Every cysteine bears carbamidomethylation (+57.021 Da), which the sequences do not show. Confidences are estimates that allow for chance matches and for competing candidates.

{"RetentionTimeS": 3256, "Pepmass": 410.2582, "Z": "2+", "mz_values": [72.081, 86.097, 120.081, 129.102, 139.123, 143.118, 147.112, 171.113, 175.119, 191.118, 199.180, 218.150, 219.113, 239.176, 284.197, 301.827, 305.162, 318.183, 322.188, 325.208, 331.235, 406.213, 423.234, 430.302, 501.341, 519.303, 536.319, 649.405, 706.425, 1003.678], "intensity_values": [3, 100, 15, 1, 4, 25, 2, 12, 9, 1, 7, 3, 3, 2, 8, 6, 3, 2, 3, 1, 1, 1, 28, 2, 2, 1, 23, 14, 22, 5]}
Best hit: LGLITFR
How sure: 0.99
Modifications: none; Elemental formula: C39H66N10O9; Monoisotopic mass: 818.5014 Da; Bond coverage: 6 of 6; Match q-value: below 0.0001; From protein: Protein CFT1 (SMACR_04980, A0A8S8ZJS0); Neutral mass: 818.502 Da
Fragment matches: imm(L/I) at 86.097 | imm(F) at 120.081 | a2 at 143.118 | b2 at 171.113 | y1 at 175.119 | b3 at 284.197 | y2-NH3 at 305.162 | y2 at 322.188 | y5^2 at 325.208 | y3-NH3 at 406.213 | y3 at 423.234 | y4 at 536.319 | y5 at 649.405 | y6 at 706.425
Probable second peptide in the scan: GLFAVLAK, charge 2, m/z 409.76; its peaks: y1 at 147.112 | y2 at 218.150 | b3 at 318.183 | y3 at 331.235 | y4 at 430.302 | y5 at 501.341

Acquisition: The sample was obtained from Sordaria macrospora. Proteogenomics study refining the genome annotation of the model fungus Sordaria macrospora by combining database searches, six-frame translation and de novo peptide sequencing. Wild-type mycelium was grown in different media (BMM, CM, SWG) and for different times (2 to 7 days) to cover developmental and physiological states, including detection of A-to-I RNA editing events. The digestion used trypsin.